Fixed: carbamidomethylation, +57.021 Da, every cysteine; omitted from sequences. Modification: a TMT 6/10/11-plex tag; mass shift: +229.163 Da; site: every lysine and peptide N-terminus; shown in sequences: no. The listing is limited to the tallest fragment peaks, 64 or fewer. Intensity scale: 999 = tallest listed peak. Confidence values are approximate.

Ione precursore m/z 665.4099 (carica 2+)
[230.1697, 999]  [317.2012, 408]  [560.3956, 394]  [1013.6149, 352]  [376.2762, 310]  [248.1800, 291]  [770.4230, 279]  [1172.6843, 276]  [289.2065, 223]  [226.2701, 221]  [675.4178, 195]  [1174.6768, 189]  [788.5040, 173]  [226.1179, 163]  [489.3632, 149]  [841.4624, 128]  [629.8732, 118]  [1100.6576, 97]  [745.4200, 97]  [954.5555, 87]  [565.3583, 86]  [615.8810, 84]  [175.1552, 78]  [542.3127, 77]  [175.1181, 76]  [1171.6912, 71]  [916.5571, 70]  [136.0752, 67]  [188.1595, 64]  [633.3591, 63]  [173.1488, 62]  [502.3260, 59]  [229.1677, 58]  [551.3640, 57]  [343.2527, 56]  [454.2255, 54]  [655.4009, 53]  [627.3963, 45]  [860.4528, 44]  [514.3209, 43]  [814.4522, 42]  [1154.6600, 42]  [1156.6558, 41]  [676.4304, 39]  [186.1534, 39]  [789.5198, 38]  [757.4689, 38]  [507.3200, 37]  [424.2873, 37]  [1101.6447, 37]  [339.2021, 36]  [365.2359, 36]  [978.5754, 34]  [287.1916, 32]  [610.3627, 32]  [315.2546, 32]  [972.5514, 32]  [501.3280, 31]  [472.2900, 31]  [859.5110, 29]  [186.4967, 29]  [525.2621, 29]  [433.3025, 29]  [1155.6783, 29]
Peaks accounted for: 376.2762 [y1]; 489.3632 [y2]; 560.3956 [y3]; 675.4178 [y4]; 788.5040 [y5]; 916.5571 [y6]; 1013.6149 [y7]; 507.3200 [y7^2]; 317.2012 [b1]; 542.3127 [b3]; 655.4009 [b4]; 770.4230 [b5]; 841.4624 [b6]; 954.5555 [b7]; 289.2065 [a1]; 514.3209 [a3]; 226.1179 [int. PQ]; 339.2021 [int. PQL]; 454.2255 [int. PQLD]; 525.2621 [int. PQLDA]; 230.1697 [cleaved tag]
Peptide matches:
1. SPQLDALK, 0.99
PTMs: only the fixed ones
Formula: C54[13C]8H106N12[15N]2O17
Calculated monoisotopic mass: 1328.8069 Da
Error: -1.3 ppm
Matched intensity: 59%
Bond coverage: 7 of 7
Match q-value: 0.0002
From protein: Endoplasmic reticulum metallopeptidase 1 (ERMP1, Q7Z2K6)
Position in protein: 876-883
Protein's organism: Homo sapiens
Neutral mass: 1328.805 Da

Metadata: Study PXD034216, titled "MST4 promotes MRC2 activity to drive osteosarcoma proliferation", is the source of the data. Sample species: Homo sapiens. Sample details: strain: SaOS-2; material: osteosarcoma cells; tmt mix: MST4 overexpression and empty vector control, three replicates each. Protease: trypsin. Fragmentation by HCD; spectra measured on Orbitrap Fusion.